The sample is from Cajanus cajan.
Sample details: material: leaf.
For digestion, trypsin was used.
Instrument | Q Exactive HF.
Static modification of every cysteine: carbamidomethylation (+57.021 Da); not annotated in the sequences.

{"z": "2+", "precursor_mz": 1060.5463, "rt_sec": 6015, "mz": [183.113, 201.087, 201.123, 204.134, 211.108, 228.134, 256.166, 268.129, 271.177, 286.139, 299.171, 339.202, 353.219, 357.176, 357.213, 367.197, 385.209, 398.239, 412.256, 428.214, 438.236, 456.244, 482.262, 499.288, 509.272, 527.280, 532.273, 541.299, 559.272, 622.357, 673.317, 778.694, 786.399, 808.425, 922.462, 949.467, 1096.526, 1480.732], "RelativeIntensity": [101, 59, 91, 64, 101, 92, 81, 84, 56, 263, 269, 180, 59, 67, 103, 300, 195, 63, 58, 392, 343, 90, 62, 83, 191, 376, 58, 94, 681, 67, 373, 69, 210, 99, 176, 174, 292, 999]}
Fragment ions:
mz,ion
201.123,a(2)
204.134,y(2)
211.108,b(2)-H2O
228.134,internal LN
256.166,internal VGV
268.129,b(3)-H2O
286.139,b(3)
299.171,internal GVAA
353.219,internal AAIP
357.213,a(4)
367.197,b(4)-H2O
385.209,b(4)
438.236,b(5)-H2O
456.244,b(5)
499.288,a(6)
509.272,b(6)-H2O
527.280,b(6)
532.273,internal PTSVF
559.272,y(5)
622.357,b(7)-H2O
673.317,y(6)
786.399,y(7)
949.467,y(8)
1096.526,y(9)
1480.732,y(13)
Rank 1: EVGVAAIPTSVFYLNPEEGK [99%]
Molecular formula: C97H150N22O31; Explained intensity: 79%; Bond coverage: 11 of 19; Protein's organism: Cajanus cajan; Stretches of unproven order: E1-G3, P8-V11, P16-E18, G19-K20